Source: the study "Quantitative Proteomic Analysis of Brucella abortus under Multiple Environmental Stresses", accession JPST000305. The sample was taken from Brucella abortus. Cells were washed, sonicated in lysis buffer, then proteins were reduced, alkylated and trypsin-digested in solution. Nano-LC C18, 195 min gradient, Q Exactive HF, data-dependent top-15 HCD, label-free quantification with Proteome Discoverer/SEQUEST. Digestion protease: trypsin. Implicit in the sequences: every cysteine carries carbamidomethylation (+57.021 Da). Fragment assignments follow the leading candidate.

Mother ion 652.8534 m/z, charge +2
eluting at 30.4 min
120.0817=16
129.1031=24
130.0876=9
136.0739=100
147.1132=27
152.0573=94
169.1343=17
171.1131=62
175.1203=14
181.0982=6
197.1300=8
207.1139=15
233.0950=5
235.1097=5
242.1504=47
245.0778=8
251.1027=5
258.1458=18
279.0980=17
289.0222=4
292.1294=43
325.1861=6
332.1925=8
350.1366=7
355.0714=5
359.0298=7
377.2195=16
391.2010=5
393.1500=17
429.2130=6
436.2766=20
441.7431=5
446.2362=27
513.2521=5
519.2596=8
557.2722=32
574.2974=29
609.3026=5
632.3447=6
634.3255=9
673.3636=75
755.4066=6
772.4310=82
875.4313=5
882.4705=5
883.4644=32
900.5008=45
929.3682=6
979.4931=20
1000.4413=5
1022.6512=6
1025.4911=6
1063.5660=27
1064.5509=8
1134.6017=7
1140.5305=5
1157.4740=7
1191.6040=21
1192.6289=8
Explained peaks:
m/z 147.1132: y_1
m/z 332.1925: y_3
m/z 446.2362: y_4
m/z 574.2974: y_5
m/z 673.3636: y_6
m/z 772.4310: y_7
m/z 900.5008: y_8
m/z 1063.5660: y_9
m/z 1134.6017: y_10
m/z 1191.6040: y_11
m/z 171.1131: b_2
m/z 242.1504: b_3
m/z 632.3447: b_6
m/z 129.1031: y_1-H2O
m/z 130.0876: y_1-NH3
m/z 258.1458: y_2-NH3
m/z 429.2130: y_4-NH3
m/z 557.2722: y_5-NH3
m/z 755.4066: y_7-NH3
m/z 883.4644: y_8-NH3
m/z 207.1139: internal-AY-CO
m/z 235.1097: internal-AY
m/z 292.1294: internal-YQ
m/z 391.2010: internal-YQV
m/z 136.0739: Imm-Y
First choice: IGAYQVVQNGQK (0.99)
Mods: none; Monoisotopic mass: 1303.6884 Da; Precursor mass error: +2.9 ppm; Backbone bonds with an ion: 10 of 11; Protein: Translation initiation factor IF-2 (infB, Q57AA0); Position in protein: 496-507; Observed mass: 1303.692 Da; Specificity: one end was not made by the enzyme